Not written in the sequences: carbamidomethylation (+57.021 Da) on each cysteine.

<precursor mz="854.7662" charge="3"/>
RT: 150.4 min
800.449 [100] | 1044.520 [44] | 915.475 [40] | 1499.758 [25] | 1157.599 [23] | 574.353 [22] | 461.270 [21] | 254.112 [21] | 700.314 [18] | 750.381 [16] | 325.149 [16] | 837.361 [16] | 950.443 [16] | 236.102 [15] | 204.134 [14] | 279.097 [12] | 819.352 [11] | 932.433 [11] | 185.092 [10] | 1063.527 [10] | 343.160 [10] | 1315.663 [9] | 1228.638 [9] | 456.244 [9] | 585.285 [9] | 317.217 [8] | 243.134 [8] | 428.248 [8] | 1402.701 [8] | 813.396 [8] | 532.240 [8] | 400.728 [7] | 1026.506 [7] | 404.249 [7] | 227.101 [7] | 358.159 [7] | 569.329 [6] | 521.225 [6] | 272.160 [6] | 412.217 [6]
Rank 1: YDLESASAILPSSALEDPELGSLGK [confident]
Calculated monoisotopic mass: 2561.2748 Da; Share of listed intensity explained: 83%; Cleavages seen: 17 of 24; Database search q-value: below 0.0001; Neutral mass: 2561.277 Da; Order taken from the database: Y1-D2, L3-E4, S5-A8, P18-E19, G24-K25
Fragment assignments:
- y2, 204.13
- y3, 317.22
- y4, 404.25
- y5, 461.27
- y6, 574.35
- y8, 800.45
- y8 2+, 400.73
- y9, 915.48
- y10, 1044.52
- y11, 1157.60
- y12, 1228.64
- y13, 1315.66
- y14, 1402.70
- y15, 1499.76
- y15 2+, 750.38
- b2, 279.10
- b4, 521.23
- b8, 837.36
- b9, 950.44
- b10, 1063.53
- y10-H2O, 1026.51
- b8-H2O, 819.35
- b9-H2O, 932.43
- int. PS, 185.09
- int. PE, 227.10
- int. LE, 243.13
- int. SAI, 272.16
- int. PSSA, 343.16
- int. DLE, 358.16
- int. PSSAL, 456.24
- int. PSSALE, 585.29

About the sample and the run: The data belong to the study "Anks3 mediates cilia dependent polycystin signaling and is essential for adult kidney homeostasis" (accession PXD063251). Taxonomy: Mus musculus. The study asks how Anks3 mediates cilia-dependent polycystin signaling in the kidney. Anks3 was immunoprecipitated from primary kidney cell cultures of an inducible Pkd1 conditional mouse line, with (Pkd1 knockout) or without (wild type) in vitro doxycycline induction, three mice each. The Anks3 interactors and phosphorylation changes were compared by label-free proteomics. Sample details: strain: Pkd1 flox/flox; Pax8rtTA; TetOCre; material: primary kidney cell culture; extract: anti-Anks3 immunoprecipitate, 75 kDa gel band. For digestion, trypsin was used. For these measurements the instrument was Q Exactive Plus.